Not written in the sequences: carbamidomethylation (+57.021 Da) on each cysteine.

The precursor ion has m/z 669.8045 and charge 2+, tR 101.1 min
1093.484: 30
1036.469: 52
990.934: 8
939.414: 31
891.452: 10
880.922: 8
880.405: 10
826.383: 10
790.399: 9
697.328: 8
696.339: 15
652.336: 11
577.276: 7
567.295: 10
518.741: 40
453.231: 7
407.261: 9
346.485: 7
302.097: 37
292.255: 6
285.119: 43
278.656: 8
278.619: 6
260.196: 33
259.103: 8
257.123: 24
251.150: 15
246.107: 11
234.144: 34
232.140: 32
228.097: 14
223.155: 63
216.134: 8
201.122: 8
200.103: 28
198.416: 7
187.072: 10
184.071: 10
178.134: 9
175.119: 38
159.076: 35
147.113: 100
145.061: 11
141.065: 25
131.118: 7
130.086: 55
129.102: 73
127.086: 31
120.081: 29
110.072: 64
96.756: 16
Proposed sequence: SGTGPNEECFIK
ID confidence: confident
Monoisotopic mass: 1337.5922 Da; Precursor error: +1.7 ppm; Explained intensity: 52%; Bonds covered: 9 of 11; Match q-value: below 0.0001; Measured neutral mass: 1337.594 Da
Annotation: 120.081 [imm. F], 129.102 [y1-H2O+], 130.086 [y1-NH3+], 141.065 [internal GT-H2O], 145.061 [b2+], 147.113 [y1+], 159.076 [internal GT], 228.097 [b3-H2O+], 246.107 [b3+], 260.196 [y2+], 285.119 [b4-H2O+], 407.261 [y3+], 518.741 [y8++], 567.295 [y4+], 696.339 [y5+], 939.414 [y7+], 1036.469 [y8+], 1093.484 [y9+]

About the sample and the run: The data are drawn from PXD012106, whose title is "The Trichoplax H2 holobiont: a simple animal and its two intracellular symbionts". The sample is from Trichoplax sp. H2. FASP digestion of pooled Trichoplax (10 or 30 animals), 0.8-3 ug peptide, nanoLC 75 cm C18 column with 460 min gradient, Q Exactive Plus. The sample: material: whole animals. Cleavage enzyme: trypsin. Fragmentation was done with HCD.